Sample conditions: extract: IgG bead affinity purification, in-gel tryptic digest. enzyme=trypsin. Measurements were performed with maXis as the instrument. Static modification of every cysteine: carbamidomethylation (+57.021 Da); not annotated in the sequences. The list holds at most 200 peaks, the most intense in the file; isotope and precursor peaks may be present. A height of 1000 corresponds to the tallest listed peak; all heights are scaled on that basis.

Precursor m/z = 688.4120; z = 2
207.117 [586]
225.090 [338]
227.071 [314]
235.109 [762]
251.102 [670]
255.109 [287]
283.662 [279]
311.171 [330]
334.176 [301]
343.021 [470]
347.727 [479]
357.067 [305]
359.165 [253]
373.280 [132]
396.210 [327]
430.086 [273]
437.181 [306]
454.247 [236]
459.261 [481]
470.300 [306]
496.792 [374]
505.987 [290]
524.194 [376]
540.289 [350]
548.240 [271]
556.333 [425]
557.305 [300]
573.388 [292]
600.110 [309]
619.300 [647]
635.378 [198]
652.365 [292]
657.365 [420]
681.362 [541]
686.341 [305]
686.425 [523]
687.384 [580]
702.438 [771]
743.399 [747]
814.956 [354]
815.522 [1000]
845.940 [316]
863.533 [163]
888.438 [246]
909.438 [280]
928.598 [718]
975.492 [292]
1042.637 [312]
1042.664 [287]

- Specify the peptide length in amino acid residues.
  It has 12 residues.

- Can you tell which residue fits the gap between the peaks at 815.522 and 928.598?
  The distance between the peaks is 113.076, which fits the residue mass of leucine or isoleucine (L/I), 113.084.

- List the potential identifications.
  SFVNLIESLLIK (0.99)

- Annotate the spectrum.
  207.117,a2
235.109,b2
334.176,b3
373.280,y3
573.388,y5
657.365,b6-NH3
702.438,y6
815.522,y7
928.598,y8
1042.637,y9

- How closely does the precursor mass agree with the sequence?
  The m/z should be 688.4134 in theory, so the error is -2.0 ppm.